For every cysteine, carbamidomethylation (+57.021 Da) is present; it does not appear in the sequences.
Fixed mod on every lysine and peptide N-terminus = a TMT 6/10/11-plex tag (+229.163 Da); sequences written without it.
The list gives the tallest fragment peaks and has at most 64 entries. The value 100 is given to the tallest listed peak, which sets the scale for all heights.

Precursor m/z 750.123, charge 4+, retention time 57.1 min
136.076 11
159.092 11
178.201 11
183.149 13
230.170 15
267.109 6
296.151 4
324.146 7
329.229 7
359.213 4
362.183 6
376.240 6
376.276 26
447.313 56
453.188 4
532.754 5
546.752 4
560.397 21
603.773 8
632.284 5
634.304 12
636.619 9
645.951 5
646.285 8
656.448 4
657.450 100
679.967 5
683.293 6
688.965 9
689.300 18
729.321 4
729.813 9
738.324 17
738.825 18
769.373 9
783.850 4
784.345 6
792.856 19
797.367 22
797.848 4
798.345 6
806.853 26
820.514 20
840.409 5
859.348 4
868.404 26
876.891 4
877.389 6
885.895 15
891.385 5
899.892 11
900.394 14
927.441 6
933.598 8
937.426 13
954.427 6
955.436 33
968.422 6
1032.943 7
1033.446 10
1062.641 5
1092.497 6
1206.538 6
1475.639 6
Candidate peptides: {"EW(diox)GYASHNGPDHWHELYPIAK": "90%"}
PTMs: dioxidation on W2; Chemical formula: C133[13C]8H195N33[15N]2O38; Share of listed intensity explained: 83%; Cleavages seen: 18 of 20; Protein match: Carbonic anhydrase 3 (Ca3, P16015); Position in protein: 4-24; Protein's organism: Mus musculus
Peak annotations: y1 = 376.276; y2 = 447.313; y3 = 560.397; y4 = 657.450; y4²⁺ = 329.229; y5 = 820.514; y6 = 933.598; y7 = 1062.641; b1 = 359.213; b3 = 634.304; b4 = 797.367; b5 = 868.404; b6 = 955.436; b7 = 1092.497; b7²⁺ = 546.752; b8 = 1206.538; b8²⁺ = 603.773; b9²⁺ = 632.284; b11 = 1475.639; b11²⁺ = 738.324; b12²⁺ = 806.853; b13²⁺ = 899.892; b14²⁺ = 968.422; b14³⁺ = 645.951; b15²⁺ = 1032.943; b15³⁺ = 688.965; b6-H2O = 937.426; b11-H2O²⁺ = 729.321; b11-NH3²⁺ = 729.813; b12-H2O²⁺ = 797.848; b12-NH3²⁺ = 798.345; b13-NH3²⁺ = 891.385; a4 = 769.373; a5 = 840.409; a6 = 927.441; int. HE = 267.109; int. HW-CO = 296.151; int. HW = 324.146; int. WHE = 453.188; Imm-Y = 136.076; Imm-W = 159.092; intact tag = 230.170; b14³⁺ isotope = 646.285; b15³⁺ isotope = 689.300; b11²⁺ isotope = 738.825; b13²⁺ isotope = 900.394; b15²⁺ isotope = 1033.446

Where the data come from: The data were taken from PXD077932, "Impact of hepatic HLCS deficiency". Taxonomy: Mus musculus. Recorded for this sample: run type: fraction series; material: liver; genotype: Hlcs floxed; time: 24 h fasted; tmt mix: eGFP-injected control and iCre-injected Hlcs liver knockout; fraction: 5. Proteolytic enzyme: trypsin. Instrument = Orbitrap Fusion Lumos; fragmentation = HCD.